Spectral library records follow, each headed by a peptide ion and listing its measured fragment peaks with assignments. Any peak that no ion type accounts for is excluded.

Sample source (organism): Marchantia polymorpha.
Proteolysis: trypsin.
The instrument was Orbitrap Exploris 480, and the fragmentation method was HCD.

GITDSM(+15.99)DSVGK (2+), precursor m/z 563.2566
129.102	8	y1-H2O
130.086	2	y1-NH3
143.118	100	a2
147.113	5	y1
171.113	24	b2
186.123	3	y2-H2O
187.108	1	y2-NH3
189.087	6	int. TD-CO
199.071	2	int. TD-H2O
204.134	17	y2
217.082	8	int. TD
235.075	2	int. SM(+15.99)
254.150	1	b3-H2O
263.069	1	int. M(+15.99)D
272.158	3	b3
286.103	2	int. TDS-H2O
303.202	5	y3
304.114	2	int. TDS
350.100	4	int. DSM(+15.99)
370.169	2	y7^2
390.234	10	y4
418.677	1	y8-H2O^2
437.133	2	int. SM(+15.99)DS
465.129	1	int. DSM(+15.99)D
469.199	4	y9-H2O^2
478.206	2	y9^2
505.261	7	y5
554.253	2	parent-H2O^2
588.300	2	y6-CH4SO
652.300	4	y6
675.330	12	y7-CH4SO
721.319	1	y7-H2O
739.328	18	y7
790.357	11	y8-CH4SO
836.345	2	y8-H2O
854.353	14	y8
891.404	23	y9-CH4SO
937.387	4	y9-H2O
955.402	22	y9
Assignment confidence: 99%

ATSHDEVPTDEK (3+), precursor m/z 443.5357
129.102	63	y1-H2O
130.086	17	y1-NH3
145.097	25	a2
147.113	29	y1
171.112	11	int. PT-CO
173.092	11	b2
199.107	10	int. PT
217.082	11	int. TD
225.097	20	int. SH
245.076	8	int. DE
253.093	20	int. HD
258.145	45	y2-H2O
276.155	51	y2
295.145	35	y5^2
296.123	10	int. PTD-H2O
312.125	9	b6-H2O^2
314.134	31	int. PTD
340.125	15	int. SHD
379.171	6	b4-H2O
382.136	13	int. HDE
391.181	23	y3
397.183	8	b4
441.172	14	int. TSHD
469.166	20	int. SHDE
474.220	9	y4-H2O
492.230	40	y4
494.199	7	b5-H2O
512.209	30	b5
535.242	14	y9^2
571.272	14	y5-H2O
578.762	6	y10^2
589.282	100	y5
613.257	17	a6
623.242	15	b6-H2O
641.251	73	b6
722.311	5	b7-H2O
740.318	13	b7
932.421	7	y8
Assignment confidence: 99%

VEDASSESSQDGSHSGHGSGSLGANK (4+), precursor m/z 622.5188
129.102	29	y1-H2O
147.076	10	int. SS-CO
147.112	10	y1
157.061	12	int. SS-H2O
159.076	35	int. AS
175.071	14	int. SS
187.071	34	int. DA
189.087	15	int. SE-CO
199.071	16	int. SE-H2O
201.123	100	a2
217.082	25	int. SE
227.066	10	int. ED-H2O
229.118	62	b2
244.129	8	y2-NH3
245.077	19	int. ED
256.092	16	int. DAS-H2O
261.156	22	y2
274.103	13	int. DAS
286.103	13	int. SSE-H2O
304.114	12	int. SSE
344.145	31	b3
389.215	19	y4
502.300	7	y5
590.597	14	y19^3
604.791	20	y13^2
646.352	12	y7
648.305	12	y14^2
676.815	35	y15^2
691.635	8	y22^3
725.819	8	y16-NH3^2
733.387	9	y8
734.328	38	y16^2
789.850	38	y17-NH3^2
790.406	25	y9
833.371	9	y18-NH3^2
841.875	34	y18^2
876.390	19	y19-H2O^2
885.392	70	y19^2
927.454	9	y10
940.910	8	y20-H2O^2
949.916	23	y20^2
993.428	11	y21^2
993.928	21	y21^2 iso1
1028.440	10	y22-NH3^2
1036.946	16	y22^2
1071.519	16	y12
1208.573	12	y13
Assignment confidence: 99%